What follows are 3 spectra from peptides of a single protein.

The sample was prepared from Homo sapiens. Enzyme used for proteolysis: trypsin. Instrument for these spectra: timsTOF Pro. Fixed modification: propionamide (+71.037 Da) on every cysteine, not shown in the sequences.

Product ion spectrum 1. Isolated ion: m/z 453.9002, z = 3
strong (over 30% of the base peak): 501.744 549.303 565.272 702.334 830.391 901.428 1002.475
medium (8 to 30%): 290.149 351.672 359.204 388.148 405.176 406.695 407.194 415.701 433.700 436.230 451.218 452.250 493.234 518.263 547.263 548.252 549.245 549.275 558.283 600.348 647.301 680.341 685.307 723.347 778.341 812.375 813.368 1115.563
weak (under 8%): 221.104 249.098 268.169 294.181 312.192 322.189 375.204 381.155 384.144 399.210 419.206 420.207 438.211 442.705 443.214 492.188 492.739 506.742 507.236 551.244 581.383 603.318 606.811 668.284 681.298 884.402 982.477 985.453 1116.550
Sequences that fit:
1) FPLTAQHENFR 99%
Fragment matches: 322.19 is y2, 436.23 is y3, 565.27 is y4, 702.33 is y5, 351.67 is y5^2, 830.39 is y6, 415.70 is y6^2, 901.43 is y7, 451.22 is y7^2, 1002.48 is y8, 501.74 is y8^2, 1115.56 is y9, 558.28 is y9^2, 606.81 is y10^2, 419.21 is y3-17, 547.26 is y4-18, 548.25 is y4-17, 685.31 is y5-17, 812.38 is y6-18, 813.37 is y6-17, 406.70 is y6-18^2, 884.40 is y7-17, 442.71 is y7-17^2, 985.45 is y8-17, 492.74 is y8-18^2, 493.23 is y8-17^2, 549.28 is y9-18^2, 680.34 is p^2, 294.18 is int. PLT-18, 312.19 is int. PLT, 381.16 is int. HEN, 438.21 is int. TAQH

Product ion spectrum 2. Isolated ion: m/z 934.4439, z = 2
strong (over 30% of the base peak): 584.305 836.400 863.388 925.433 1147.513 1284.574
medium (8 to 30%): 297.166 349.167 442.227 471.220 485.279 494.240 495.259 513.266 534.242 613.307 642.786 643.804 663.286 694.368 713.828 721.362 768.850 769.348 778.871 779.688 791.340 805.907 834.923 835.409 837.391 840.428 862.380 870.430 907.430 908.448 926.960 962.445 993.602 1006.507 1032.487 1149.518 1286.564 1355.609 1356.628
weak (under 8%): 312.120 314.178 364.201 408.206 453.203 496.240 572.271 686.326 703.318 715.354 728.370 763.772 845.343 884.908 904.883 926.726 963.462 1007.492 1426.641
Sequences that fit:
1) EAIQAAHDAVAQEGQCR 99%
Fragment matches: 349.17 is y2, 534.24 is y4, 663.29 is y5, 791.34 is y6, 862.38 is y7, 1032.49 is y9, 1147.51 is y10, 1284.57 is y11, 642.79 is y11^2, 1355.61 is y12, 1426.64 is y13, 713.83 is y13^2, 442.23 is b4, 513.27 is b5, 584.31 is b6, 721.36 is b7, 836.40 is b8, 907.43 is b9, 1006.51 is b10, 845.34 is y7-17, 768.85 is y14-18^2, 769.35 is y14-17^2, 495.26 is b5-18, 496.24 is b5-17, 925.43 is p-18^2

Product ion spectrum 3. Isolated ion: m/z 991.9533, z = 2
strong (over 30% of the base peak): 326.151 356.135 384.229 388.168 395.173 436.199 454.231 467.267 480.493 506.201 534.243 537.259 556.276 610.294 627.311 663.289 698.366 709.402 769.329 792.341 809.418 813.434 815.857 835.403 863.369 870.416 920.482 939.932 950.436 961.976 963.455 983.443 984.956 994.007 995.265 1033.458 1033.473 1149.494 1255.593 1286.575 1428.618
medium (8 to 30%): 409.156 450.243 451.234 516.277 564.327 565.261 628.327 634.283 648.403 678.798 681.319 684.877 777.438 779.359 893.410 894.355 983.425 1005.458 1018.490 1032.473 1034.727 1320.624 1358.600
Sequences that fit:
1) NEAIQAAHDAVAQ[+0.9840]EGQCR 99%
Fragment matches: 534.24 is y4, 663.29 is y5, 792.34 is y6, 863.37 is y7, 1033.47 is y9, 678.80 is y12^2, 870.42 is y16^2, 556.28 is b5, 627.31 is b6, 835.40 is b8, 950.44 is b9, 1320.62 is b13, 634.28 is y11-18^2, 769.33 is y14-18^2, 610.29 is b6-17, 681.32 is b7-17, 983.44 is p-17^2

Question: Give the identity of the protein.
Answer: Ubiquitin carboxyl-terminal hydrolase isozyme L1 (UCHL1, P09936).

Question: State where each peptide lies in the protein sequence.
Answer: FPLTAQHENFR (53-63), NEAIQAAHDAVAQEGQCR (136-153), EAIQAAHDAVAQEGQCR (137-153).

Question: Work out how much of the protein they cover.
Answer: 29 of its 223 residues (13%).